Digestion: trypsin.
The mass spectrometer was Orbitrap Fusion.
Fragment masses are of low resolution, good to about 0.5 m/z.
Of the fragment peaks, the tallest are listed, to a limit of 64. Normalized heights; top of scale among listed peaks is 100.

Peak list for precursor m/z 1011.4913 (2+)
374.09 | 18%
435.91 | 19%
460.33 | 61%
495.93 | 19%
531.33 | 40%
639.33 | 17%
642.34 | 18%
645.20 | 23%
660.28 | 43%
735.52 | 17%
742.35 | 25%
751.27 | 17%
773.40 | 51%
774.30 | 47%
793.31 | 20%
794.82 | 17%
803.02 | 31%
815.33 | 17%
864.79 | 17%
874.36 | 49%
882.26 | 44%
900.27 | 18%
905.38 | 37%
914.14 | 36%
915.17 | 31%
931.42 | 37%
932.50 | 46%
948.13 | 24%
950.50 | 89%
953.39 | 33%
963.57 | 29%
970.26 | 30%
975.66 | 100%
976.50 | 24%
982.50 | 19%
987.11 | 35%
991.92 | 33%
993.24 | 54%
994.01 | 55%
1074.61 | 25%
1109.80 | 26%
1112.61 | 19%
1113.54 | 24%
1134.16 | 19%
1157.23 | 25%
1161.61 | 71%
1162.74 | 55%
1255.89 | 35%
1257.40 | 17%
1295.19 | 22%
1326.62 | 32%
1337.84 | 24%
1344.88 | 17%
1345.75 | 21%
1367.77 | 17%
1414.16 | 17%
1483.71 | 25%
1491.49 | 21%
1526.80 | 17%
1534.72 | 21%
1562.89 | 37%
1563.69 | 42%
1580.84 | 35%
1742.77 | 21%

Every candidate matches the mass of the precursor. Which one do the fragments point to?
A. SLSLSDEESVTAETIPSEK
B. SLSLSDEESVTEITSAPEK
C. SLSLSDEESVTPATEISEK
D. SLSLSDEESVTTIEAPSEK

Answer: D
The counts of b and y ions that match are 9 for A, 8 for B, 6 for C and 12 for D.

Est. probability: 99%
Matched peaks: {"460.33": "y4", "531.33": "y5", "642.34": "y6-H2O", "660.28": "y6", "773.40": "y7", "874.36": "y8", "975.66": "y9", "976.50": "y9 13C", "1074.61": "y10", "1161.61": "y11", "1162.74": "y11 13C", "1491.49": "b14", "1534.72": "y14", "1562.89": "b15", "1563.69": "b15 13C"}